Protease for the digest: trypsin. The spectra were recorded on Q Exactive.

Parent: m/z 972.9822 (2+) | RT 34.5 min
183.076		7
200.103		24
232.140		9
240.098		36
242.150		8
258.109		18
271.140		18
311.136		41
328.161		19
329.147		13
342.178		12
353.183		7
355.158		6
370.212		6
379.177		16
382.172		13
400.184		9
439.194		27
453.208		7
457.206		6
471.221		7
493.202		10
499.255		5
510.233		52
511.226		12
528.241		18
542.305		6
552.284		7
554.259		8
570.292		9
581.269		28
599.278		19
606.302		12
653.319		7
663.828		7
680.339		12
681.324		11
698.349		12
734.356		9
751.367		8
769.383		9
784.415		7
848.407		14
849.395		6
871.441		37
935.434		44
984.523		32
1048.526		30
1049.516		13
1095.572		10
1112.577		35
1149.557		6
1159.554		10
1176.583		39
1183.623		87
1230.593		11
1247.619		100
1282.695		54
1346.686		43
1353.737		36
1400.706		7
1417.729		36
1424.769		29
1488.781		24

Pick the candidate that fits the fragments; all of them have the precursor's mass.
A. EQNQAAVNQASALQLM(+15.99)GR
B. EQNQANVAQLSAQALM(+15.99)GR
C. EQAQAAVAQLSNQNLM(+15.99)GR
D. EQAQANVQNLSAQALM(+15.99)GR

Best fit: C

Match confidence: 99%
Explained peaks:
232.140 → y2
379.177 → y3
606.302 → y5
734.356 → y6
848.407 → y7
935.434 → y8
1048.526 → y9
1176.583 → y10
1247.619 → y11
1346.686 → y12
1417.729 → y13
1488.781 → y14
258.109 → b2
329.147 → b3
457.206 → b4
528.241 → b5
599.278 → b6
698.349 → b7
769.383 → b8
542.305 → y5-CH4SO
871.441 → y8-CH4SO
984.523 → y9-CH4SO
1112.577 → y10-CH4SO
1159.554 → y10-NH3
1183.623 → y11-CH4SO
1230.593 → y11-NH3
1282.695 → y12-CH4SO
1400.706 → y13-NH3
1424.769 → y14-CH4SO
240.098 → b2-H2O
311.136 → b3-H2O
439.194 → b4-H2O
510.233 → b5-H2O
581.269 → b6-H2O
680.339 → b7-H2O
681.324 → b7-NH3
751.367 → b8-H2O
200.103 → QA internal
242.150 → QL internal
271.140 → AQA internal
328.161 → QAQ internal
342.178 → AQAA internal
370.212 → QAAV internal